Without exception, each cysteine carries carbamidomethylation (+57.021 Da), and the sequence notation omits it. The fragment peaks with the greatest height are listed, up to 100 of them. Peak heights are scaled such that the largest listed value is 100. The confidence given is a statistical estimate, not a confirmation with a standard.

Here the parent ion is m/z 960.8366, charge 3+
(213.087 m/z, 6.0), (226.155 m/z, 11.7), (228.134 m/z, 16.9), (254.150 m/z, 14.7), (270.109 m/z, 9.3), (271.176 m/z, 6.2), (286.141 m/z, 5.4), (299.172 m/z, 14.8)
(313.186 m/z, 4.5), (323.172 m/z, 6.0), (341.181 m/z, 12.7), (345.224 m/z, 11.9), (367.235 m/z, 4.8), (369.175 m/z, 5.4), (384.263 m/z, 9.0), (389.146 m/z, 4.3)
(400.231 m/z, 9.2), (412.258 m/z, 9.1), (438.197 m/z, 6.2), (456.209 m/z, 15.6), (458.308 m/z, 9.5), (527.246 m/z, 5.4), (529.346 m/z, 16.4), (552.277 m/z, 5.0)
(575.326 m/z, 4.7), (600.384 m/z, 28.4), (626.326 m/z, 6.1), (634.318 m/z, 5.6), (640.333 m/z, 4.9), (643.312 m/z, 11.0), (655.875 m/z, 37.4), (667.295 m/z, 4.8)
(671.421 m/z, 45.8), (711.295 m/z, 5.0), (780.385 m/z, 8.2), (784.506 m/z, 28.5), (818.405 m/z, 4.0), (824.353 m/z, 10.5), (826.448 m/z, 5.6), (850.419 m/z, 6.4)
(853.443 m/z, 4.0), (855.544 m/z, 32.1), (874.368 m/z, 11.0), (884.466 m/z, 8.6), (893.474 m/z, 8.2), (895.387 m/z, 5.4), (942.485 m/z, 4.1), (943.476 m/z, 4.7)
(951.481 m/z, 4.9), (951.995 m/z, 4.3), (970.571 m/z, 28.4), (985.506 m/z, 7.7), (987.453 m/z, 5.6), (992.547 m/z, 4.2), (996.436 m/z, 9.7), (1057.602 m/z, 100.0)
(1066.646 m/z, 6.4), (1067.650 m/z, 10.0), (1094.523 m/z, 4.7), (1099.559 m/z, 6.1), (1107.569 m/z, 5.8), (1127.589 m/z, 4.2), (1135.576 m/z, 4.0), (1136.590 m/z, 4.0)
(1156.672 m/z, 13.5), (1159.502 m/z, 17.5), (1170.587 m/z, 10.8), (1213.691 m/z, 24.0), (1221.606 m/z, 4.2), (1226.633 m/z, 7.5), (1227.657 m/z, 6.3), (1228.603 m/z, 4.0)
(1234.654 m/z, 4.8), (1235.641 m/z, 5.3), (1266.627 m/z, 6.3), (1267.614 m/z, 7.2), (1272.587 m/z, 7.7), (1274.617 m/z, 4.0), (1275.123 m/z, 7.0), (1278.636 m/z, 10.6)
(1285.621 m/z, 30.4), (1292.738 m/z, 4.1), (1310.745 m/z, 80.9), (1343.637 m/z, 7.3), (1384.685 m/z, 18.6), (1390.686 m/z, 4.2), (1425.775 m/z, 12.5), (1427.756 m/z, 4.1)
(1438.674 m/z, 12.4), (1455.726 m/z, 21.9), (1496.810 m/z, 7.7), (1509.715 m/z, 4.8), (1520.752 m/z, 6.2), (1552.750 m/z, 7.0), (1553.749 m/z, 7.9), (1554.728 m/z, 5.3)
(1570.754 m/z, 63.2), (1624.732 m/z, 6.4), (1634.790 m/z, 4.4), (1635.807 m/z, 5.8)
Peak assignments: 213.087 -> int. DP | 228.134 -> b3 | 254.150 -> int. PGV | 270.109 -> int. DPG | 271.176 -> y2-NH3 | 286.141 -> int. ADV | 299.172 -> b4 | 313.186 -> int. AALG | 341.181 -> int. PGVS | 345.224 -> y3 | 369.175 -> int. DPGV | 384.263 -> a5 | 412.258 -> b5 | 456.209 -> int. PGVSD | 458.308 -> y4 | 527.246 -> int. PGVSDA | 529.346 -> y5 | 575.326 -> b6 | 600.384 -> y6 | 643.312 -> b13++ | 655.875 -> y14++ | 671.421 -> y7 | 784.506 -> y8 | 855.544 -> y9 | 884.466 -> b9 | 970.571 -> y10 | 985.506 -> b10 | 1057.602 -> y11 | 1099.559 -> b11 | 1156.672 -> y12 | 1170.587 -> b12 | 1213.691 -> y13 | 1267.614 -> b13-H2O | 1285.621 -> b13 | 1292.738 -> y14-H2O | 1310.745 -> y14 | 1384.685 -> b14 | 1425.775 -> y15 | 1455.726 -> b15 | 1496.810 -> y16 | 1552.750 -> b16-H2O | 1553.749 -> b16-H2O 13C | 1570.754 -> b16
Sequence: AGVALYTAHTNADVADPGVSDALAAALGLR [very strong, 99%]
PTMs: none; Elemental formula: C125H202N36O42; Precursor error: +3.6 ppm; Backbone bonds with an ion: 23 of 29; Organism: Frankia alni

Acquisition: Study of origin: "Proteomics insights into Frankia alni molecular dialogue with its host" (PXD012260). The sample analysed here came from Frankia alni ACN14a. Proteomic profiling of the nitrogen-fixing actinobacterium Frankia alni ACN14a to define proteins involved in its molecular dialogue with its actinorhizal plant host. Conditions of this sample: strain: ACN14a. Proteins were cut into peptides with trypsin. For these measurements the instrument was Q Exactive.